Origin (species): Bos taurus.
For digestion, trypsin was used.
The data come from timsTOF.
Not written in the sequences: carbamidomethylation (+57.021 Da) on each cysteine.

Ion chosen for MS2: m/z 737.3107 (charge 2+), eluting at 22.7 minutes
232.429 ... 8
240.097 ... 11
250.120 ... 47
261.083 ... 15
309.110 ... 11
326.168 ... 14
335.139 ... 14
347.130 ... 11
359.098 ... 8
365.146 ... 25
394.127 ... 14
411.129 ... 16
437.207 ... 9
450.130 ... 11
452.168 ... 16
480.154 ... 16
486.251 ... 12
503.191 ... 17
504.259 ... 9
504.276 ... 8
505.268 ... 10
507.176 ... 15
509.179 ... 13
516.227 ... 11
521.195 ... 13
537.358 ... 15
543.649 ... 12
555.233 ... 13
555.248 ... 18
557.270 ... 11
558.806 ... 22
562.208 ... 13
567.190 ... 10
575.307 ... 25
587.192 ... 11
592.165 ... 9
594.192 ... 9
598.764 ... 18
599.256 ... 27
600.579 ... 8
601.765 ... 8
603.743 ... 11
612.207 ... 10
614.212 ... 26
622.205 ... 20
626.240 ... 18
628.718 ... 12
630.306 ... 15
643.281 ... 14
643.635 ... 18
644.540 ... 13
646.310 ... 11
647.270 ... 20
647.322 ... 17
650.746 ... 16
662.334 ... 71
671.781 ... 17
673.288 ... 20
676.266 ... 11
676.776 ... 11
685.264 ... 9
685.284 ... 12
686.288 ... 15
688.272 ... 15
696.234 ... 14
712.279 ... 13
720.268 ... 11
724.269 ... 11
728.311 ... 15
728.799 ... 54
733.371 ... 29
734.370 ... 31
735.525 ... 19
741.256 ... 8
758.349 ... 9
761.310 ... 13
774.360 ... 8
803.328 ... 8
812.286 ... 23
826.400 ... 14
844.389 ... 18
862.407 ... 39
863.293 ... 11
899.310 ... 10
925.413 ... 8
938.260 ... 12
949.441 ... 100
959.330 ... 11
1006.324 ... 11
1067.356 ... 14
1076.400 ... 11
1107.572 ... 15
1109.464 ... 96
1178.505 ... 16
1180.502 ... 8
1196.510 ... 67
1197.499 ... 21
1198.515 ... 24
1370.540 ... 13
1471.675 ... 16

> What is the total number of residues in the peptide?
The peptide is 13 residues long.

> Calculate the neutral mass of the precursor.
The expression (m/z − 1.00728) × 2 evaluates to 1472.607 Da.

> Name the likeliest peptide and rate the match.
1. NYSCSEASADLEK, confident

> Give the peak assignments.
  250.120 a2
  261.083 b2-NH3
  347.130 b3-H2O
  365.146 b3
  411.129 internal YSC
  486.251 y4-H2O
  504.259 y4
  507.176 b4-H2O
  555.248 y10++
  575.307 y5
  594.192 b5-H2O
  598.764 y11++
  612.207 b5
  662.334 y6
  671.781 y12-NH3++
  728.311 parent-H2O++
  728.799 parent-NH3++
  733.371 y7
  741.256 b6
  812.286 b7
  844.389 y8-H2O
  862.407 y8
  899.310 b8
  949.441 y9
  1067.356 b10-H2O
  1109.464 y10
  1178.505 y11-H2O
  1196.510 y11